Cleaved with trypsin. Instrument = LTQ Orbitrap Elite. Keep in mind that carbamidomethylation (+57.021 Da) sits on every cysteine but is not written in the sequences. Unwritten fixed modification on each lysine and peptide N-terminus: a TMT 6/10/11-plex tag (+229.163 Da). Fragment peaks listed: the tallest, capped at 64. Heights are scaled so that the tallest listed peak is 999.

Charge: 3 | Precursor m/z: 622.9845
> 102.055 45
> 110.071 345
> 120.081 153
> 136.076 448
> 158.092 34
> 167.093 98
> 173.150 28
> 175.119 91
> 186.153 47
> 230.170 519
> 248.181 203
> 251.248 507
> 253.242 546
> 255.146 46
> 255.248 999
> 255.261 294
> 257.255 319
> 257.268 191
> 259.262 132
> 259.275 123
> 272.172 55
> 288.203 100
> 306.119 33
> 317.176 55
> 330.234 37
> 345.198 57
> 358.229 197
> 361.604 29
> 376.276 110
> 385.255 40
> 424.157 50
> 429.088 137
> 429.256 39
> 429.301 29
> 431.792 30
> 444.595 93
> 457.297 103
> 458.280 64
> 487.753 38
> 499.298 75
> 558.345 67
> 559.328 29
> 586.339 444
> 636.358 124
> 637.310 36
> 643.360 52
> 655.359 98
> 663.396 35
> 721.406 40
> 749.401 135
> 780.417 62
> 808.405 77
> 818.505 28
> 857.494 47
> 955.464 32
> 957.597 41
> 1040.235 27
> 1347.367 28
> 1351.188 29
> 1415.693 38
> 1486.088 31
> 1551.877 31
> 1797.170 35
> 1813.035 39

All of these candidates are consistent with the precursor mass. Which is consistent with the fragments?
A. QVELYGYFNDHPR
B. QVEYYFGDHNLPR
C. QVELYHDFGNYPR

It is B, QVEYYFGDHNLPR. How many b and y ions match? 5 for A, 11 for B and 5 for C.

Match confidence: confident, 99%
Interpreted peaks: y1 at 175.12; y2 at 272.17; y3 at 385.26; y4 at 499.30; y5 at 636.36; y7 at 808.41; y8 at 955.46; b1 at 358.23; b2 at 457.30; b3 at 586.34; b4 at 749.40; y1-NH3 at 158.09; y2-NH3 at 255.15; a1 at 330.23; a2 at 429.30; a3 at 558.35; a4 at 721.41; GDHN internal at 424.16; Imm-E at 102.06; Imm-H at 110.07; Imm-F at 120.08; Imm-Y at 136.08; whole tag at 230.17